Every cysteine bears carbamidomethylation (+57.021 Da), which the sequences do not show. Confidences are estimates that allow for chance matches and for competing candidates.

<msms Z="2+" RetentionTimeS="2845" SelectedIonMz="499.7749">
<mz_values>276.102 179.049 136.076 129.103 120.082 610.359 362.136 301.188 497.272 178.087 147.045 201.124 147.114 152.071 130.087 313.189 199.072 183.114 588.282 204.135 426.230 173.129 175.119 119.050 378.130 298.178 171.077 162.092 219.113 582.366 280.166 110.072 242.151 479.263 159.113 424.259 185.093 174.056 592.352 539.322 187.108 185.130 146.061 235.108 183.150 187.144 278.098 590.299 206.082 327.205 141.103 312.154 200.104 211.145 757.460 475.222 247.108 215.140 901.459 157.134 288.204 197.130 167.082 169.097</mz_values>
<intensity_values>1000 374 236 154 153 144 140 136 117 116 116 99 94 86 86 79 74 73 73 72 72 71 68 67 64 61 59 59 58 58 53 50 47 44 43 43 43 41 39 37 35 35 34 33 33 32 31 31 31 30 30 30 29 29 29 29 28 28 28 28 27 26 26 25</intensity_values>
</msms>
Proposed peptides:
  LPSIQAIPC: firm, 99%
Mods: only the fixed ones | Elemental formula: C44H75N11O13S | Precursor mass error: +8.6 ppm | Share of listed intensity explained: 40% | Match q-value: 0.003 | Protein match: Interferon regulatory factor 1 (IRF1, P10914) | Stretches of unproven order: L1-P2
Peaks accounted for:
y1 179.049
a2 183.150
b2 211.145
y2 276.102
b3-H2O 280.166
b3 298.178
int(IQA) 313.189
int(PSIQA) 497.272
b5 539.322
a6 582.366
y5 588.282
b6-H2O 592.352
b6 610.359

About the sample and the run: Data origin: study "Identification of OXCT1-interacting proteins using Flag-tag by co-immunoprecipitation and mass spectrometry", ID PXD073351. Sample source (organism): Homo sapiens. Sample details: strain: Huh7; material: cells; extract: Flag immunoprecipitate, in-gel trypsin digest. Digestion protease: trypsin. Run on Q Exactive HF-X, fragmented with HCD.